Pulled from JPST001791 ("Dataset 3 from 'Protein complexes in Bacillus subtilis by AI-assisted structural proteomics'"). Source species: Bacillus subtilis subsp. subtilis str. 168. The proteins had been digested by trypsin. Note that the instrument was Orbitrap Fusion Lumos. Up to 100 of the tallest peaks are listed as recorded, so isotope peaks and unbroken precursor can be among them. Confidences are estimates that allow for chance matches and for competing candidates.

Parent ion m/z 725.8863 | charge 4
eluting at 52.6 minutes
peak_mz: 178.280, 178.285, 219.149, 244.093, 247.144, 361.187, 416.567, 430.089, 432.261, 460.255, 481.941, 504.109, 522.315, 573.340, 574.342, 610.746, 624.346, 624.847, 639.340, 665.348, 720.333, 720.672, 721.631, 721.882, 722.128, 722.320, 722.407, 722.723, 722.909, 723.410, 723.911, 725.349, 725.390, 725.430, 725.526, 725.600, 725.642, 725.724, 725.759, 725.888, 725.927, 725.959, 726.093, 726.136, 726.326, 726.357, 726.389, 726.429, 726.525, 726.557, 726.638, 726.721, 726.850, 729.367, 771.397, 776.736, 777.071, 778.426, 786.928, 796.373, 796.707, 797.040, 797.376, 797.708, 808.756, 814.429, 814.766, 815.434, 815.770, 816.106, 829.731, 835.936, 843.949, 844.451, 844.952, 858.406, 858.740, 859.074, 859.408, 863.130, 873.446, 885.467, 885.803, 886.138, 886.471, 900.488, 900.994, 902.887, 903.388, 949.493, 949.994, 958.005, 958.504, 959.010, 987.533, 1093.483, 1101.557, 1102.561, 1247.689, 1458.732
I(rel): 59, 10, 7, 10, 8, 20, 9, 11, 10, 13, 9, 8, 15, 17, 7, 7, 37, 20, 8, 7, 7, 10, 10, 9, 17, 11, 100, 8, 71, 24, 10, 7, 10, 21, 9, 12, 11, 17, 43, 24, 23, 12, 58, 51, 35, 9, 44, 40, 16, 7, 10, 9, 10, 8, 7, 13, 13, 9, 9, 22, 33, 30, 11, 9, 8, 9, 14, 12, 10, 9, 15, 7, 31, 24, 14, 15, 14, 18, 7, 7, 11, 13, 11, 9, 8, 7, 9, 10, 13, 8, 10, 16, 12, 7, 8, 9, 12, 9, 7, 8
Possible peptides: {"VFNVLGENIDLNEPVPADAKKDPIHR": "probable, 90%"}
Calculated mass: 2899.5192 Da
Mass error: -1.1 ppm
Intensity explained: 45%
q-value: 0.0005
Organism: Bacillus subtilis
Neutral mass: 2899.516 Da
Order taken from the database: V1-F2, G6-N8, P14-V15, P16-D22, P23-R26
Fragment assignments: y13²⁺ = 722.41 | y13²⁺ iso1 = 722.91 | y11²⁺ = 624.35 | y15²⁺ = 843.95 | precursor⁴⁺ = 725.89 | y15²⁺ iso1 = 844.45 | y13²⁺ iso2 = 723.41 | y11²⁺ iso1 = 624.85 | b3 = 361.19 | b5 = 573.34 | precursor-NH3⁴⁺ iso2 = 722.13 | y17²⁺ = 958.01 | y4 = 522.32 | y15²⁺ iso2 = 844.95 | y22³⁺ iso1 = 814.77 | b4 = 460.26 | y21³⁺ iso1 = 777.07 | y21³⁺ = 776.74 | y24³⁺ = 885.47 | y17²⁺ iso1 = 958.50 | b10 = 1101.56 | y24³⁺ iso1 = 885.80 | b8 = 873.45 | precursor-NH3⁴⁺ = 721.63 | a4 = 432.26 | internal EN = 244.09 | y13²⁺ iso3 = 723.91 | y17-NH3²⁺ iso1 = 949.99 | y11³⁺ = 416.57 | y16²⁺ iso1 = 900.99 | y22³⁺ = 814.43 | precursor-NH3⁴⁺ iso1 = 721.88 | y24³⁺ iso2 = 886.14 | y13³⁺ = 481.94 | b10 iso1 = 1102.56 | y14²⁺ = 786.93 | b2 = 247.14 | y24³⁺ iso3 = 886.47 | y17-NH3²⁺ = 949.49 | y17²⁺ iso2 = 959.01 | y16²⁺ = 900.49 | a2 = 219.15 | y11 = 1247.69 | b5 iso1 = 574.34